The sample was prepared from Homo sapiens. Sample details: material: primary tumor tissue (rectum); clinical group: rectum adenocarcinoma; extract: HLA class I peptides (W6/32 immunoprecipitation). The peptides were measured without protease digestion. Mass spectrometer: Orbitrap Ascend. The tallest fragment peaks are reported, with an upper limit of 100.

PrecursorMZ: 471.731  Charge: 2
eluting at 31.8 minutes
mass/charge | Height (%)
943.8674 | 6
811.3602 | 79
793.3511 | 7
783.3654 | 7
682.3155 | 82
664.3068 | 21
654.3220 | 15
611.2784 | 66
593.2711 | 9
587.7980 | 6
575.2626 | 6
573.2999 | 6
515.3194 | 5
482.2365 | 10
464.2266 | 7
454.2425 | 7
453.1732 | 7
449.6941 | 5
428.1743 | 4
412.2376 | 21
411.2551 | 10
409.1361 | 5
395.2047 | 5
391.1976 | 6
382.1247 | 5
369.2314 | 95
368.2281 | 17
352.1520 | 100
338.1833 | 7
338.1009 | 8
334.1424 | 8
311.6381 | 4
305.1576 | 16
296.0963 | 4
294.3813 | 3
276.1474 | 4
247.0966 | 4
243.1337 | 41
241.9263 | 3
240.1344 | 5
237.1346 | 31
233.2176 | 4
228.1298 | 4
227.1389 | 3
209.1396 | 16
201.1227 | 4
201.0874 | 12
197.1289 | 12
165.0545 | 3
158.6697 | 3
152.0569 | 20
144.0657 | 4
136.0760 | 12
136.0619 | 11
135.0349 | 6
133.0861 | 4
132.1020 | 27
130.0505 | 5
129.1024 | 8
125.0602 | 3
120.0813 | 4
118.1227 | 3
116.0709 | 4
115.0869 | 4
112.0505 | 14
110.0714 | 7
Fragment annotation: y1 = 132.1020, b2 = 237.1346, b3 = 338.1833, b4 = 395.2047, b5 = 482.2365, b6 = 611.2784, b7 = 682.3155, b8 = 811.3602, y2-H2O = 243.1337, b5-H2O = 464.2266, b6-H2O = 593.2711, b7-H2O = 664.3068, b8-H2O = 793.3511, a2 = 209.1396, a5 = 454.2425, a7 = 654.3220, a8 = 783.3654, EA internal = 201.0874, VT internal = 201.1227, imm H = 110.0714
Hits:
  HVTGSEAEL, secure
PTMs: none
Chemical formula: C39H63N11O16
Calculated monoisotopic mass: 941.4454 Da
Intensity explained: 48%
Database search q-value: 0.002
Protein: Receptor tyrosine-protein kinase erbB-3 (ERBB3, P21860)
Location: 1100-1108
Neutral mass: 941.447 Da
Order taken from the database: H1-V2